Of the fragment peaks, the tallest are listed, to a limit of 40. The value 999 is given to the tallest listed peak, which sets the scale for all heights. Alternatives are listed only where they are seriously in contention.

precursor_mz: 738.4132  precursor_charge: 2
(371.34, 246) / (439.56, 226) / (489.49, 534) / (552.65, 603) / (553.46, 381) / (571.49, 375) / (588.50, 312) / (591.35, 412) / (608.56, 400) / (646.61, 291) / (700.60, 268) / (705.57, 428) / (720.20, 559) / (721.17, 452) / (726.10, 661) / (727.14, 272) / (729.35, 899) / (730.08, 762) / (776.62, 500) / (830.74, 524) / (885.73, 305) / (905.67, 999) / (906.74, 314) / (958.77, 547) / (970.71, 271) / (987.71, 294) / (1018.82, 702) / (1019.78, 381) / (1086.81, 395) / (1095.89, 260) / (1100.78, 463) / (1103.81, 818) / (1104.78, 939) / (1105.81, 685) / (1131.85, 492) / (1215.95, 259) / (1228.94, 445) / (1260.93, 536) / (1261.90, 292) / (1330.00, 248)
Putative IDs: {"SKELLEANPIYAK": "90%"}
Mods: none
Precursor error: +5.9 ppm
Share of listed intensity explained: 37%
Cleavages seen: 9 of 12
Residues the ladder does not order: S1-K2, P9-I10, Y11-A12
Marked peaks: 905.67 is y8 | 729.35 is precursor-H2O(2+) | 1018.82 is y9 | 1260.93 is y11 | 776.62 is y7 | 1131.85 is y10 | 705.57 is y6 | 1019.78 is y9 M+1 | 571.49 is b5 | 906.74 is y8 M+1 | 885.73 is b8 | 1261.90 is y11 M+1 | 700.60 is b6 | 1095.89 is b10 | 1330.00 is b12

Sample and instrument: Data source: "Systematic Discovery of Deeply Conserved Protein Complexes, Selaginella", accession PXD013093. The sample material stems from Selaginella moellendorffii. Native extract in Tris/NaCl/NP40 buffer; SEC or triple-column ion exchange (PolyWax, PolyWax, PolyCAT) HPLC fractionation; SP3 or ultrafiltration buffer exchange, reduction/alkylation, trypsin digest, C18 desalting; 75 min data-dependent LC-MS/MS on Orbitrap Fusion/Lumos. Recorded for this sample: run type: fraction series; material: green tissue; extract: native protein extract, size exclusion chromatography; fraction: SEC fraction 26. The protein sample was treated with trypsin for digestion. Acquired on Orbitrap Fusion Lumos. Fragment masses are of low resolution, good to about 0.5 m/z.